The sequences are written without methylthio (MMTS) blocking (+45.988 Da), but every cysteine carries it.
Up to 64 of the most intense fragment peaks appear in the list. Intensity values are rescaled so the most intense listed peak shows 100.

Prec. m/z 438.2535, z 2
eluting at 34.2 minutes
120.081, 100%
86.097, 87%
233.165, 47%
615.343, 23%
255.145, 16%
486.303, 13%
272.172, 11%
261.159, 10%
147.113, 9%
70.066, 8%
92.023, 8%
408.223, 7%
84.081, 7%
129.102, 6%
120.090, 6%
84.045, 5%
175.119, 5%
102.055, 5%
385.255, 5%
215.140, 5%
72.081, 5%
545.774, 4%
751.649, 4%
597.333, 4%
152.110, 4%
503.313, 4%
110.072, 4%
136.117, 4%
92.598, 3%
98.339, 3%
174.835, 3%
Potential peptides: {"FLETIPR": "99%"}
Modifications: none | Mass error: +1.4 ppm | Explained intensity: 81% | Bond coverage: 5 of 6 | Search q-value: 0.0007 | Order not fixed by the main ion series: F1-L2
Ions assigned:
120.081, 100% immonium F
86.097, 87% immonium L/I
233.165, 47% a2+
615.343, 23% y5+
255.145, 16% y2-NH3+
486.303, 13% y4+
272.172, 11% y2+
261.159, 10% b2+
147.113, 9% none
70.066, 8% immonium P
92.023, 8% none
408.223, 7% none
84.081, 7% none
129.102, 6% none
120.090, 6% none
84.045, 5% immonium E-H2O
175.119, 5% y1+
102.055, 5% immonium E
385.255, 5% y3+
215.140, 5% TI internal
72.081, 5% none
545.774, 4% none
751.649, 4% none
597.333, 4% y5-H2O+
152.110, 4% none
503.313, 4% none
110.072, 4% none
136.117, 4% none
92.598, 3% none
98.339, 3% none
174.835, 3% none

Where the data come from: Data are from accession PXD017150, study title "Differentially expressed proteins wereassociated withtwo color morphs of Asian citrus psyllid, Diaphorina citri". Derived from Diaphorina citri. Proteins were cut into peptides with trypsin. Run on Q Exactive.